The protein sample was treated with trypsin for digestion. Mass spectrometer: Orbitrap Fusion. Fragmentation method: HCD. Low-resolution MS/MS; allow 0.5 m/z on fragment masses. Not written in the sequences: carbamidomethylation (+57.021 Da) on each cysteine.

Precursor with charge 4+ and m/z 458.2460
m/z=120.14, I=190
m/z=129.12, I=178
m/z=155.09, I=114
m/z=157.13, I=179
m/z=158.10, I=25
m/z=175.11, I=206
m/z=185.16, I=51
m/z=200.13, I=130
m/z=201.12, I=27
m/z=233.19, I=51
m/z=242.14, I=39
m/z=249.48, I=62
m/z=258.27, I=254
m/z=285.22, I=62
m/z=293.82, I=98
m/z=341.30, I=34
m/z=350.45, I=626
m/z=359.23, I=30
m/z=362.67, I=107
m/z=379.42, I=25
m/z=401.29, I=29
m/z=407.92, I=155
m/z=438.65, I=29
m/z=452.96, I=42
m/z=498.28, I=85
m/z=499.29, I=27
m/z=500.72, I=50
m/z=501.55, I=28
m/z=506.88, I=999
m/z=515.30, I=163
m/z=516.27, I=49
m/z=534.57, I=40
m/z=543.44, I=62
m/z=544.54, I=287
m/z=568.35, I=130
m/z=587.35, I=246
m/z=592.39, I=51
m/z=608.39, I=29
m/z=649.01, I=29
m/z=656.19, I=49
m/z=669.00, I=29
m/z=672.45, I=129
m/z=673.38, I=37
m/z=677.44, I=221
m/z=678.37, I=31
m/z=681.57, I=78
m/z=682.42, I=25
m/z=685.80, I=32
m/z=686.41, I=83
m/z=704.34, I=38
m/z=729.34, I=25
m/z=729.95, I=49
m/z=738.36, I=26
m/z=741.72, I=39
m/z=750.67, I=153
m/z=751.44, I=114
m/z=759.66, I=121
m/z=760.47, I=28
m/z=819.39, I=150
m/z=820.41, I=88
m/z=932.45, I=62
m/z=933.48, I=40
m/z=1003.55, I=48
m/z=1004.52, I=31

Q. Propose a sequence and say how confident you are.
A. AGAIFGIDRDDLAPSRR
How sure: high, 99%

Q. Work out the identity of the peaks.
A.
F immonium	120.14
b(2)	129.12
y(1)-H2O or b(4)^2	157.13
y(1)	175.11
b(3)	200.13
y(4)^2	258.27
y(5)^2	293.82
y(6)^2	350.45
y(9)^3	362.67
y(7)^2	407.92
y(4)-NH3	498.28
y(13)^3	506.88
y(4)	515.30
y(4) M+1	516.27
y(9)^2	543.44
y(14)^3	544.54
y(5)-H2O or y(15)^3	568.35
y(16)^3	587.35
y(12)^2	685.80
b(15)^2 or y(13)-H2O^2	750.67
y(13)^2	759.66
b(16)-H2O^2	819.39